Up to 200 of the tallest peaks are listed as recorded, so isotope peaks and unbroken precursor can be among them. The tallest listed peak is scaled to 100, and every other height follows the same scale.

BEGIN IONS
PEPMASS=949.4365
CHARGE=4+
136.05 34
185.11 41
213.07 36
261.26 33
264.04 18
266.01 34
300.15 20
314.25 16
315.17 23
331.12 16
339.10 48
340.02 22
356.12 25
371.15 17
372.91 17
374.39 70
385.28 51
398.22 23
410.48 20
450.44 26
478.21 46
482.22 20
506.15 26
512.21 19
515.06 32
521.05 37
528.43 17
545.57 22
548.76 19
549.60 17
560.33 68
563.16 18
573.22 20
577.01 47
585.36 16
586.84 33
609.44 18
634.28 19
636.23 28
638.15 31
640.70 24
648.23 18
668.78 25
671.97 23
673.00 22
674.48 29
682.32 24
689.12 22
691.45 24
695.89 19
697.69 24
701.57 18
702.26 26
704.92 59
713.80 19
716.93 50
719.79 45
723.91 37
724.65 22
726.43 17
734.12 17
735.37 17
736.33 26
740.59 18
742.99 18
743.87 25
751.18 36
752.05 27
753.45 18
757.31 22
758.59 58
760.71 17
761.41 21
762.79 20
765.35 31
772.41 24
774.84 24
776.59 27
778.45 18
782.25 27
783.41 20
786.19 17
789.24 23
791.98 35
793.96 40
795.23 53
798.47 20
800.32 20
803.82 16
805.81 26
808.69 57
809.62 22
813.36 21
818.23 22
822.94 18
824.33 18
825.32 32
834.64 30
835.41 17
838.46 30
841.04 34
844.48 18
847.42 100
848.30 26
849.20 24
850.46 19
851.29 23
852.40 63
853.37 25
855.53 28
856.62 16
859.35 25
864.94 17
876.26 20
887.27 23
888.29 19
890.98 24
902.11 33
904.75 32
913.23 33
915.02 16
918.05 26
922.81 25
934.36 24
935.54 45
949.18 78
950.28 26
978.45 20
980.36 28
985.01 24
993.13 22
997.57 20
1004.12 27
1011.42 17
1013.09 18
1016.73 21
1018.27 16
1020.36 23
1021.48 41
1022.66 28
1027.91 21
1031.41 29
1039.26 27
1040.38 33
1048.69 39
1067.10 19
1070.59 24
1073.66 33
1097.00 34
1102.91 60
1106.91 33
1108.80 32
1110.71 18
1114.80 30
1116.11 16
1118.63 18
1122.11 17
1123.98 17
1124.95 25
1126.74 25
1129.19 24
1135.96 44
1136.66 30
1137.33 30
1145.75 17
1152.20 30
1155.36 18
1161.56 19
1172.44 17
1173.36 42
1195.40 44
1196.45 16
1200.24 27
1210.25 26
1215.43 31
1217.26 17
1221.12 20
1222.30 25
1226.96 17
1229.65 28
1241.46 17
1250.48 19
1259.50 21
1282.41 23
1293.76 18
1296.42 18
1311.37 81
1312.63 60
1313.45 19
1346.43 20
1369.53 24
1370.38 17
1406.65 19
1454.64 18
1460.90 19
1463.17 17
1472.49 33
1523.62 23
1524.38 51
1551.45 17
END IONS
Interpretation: ALEAAASHTPM(ox)GSAPDPPAPDSAYCSSSSSSSSLSVLGGK isolated at M+1 - 99%
PTMs: oxidation on M11
Explained intensity: 20%
Cleavages seen: 19 of 39
Neutral mass: 3793.717 Da (M+1 peak)
Order not fixed by the main ion series: A1-L2, A5-H8, P10-A14, A19-Y24, S32-L34, S35-V36, G38-K40
Ion assignments: 136.05 [imm. Y], 185.11 [b2], 261.26 [y3], 314.25 [b3], 374.39 [y4], 385.28 [b4], 560.33 [y6], 704.92 [b15^2+], 751.18 [b8], 847.42 [y9], 848.30 [y9 iso1], 852.40 [b9], 853.37 [b9 iso1], 934.36 [y10 or b20-H2O^2+], 1021.48 [y11], 1022.66 [y11 iso1], 1039.26 [y22^2+], 1108.80 [y12], 1135.96 [y24^2+], 1161.56 [b24^2+], 1195.40 [y13], 1196.45 [y13 iso1], 1282.41 [y14], 1311.37 [b14], 1369.53 [y15], 1370.38 [y15 iso1], 1472.49 [y16], 1523.62 [b16]

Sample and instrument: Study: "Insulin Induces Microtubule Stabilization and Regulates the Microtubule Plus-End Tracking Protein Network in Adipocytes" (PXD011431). The study covers Rattus norvegicus and Mus musculus. MS2 resolution: low (0.5 m/z tolerance).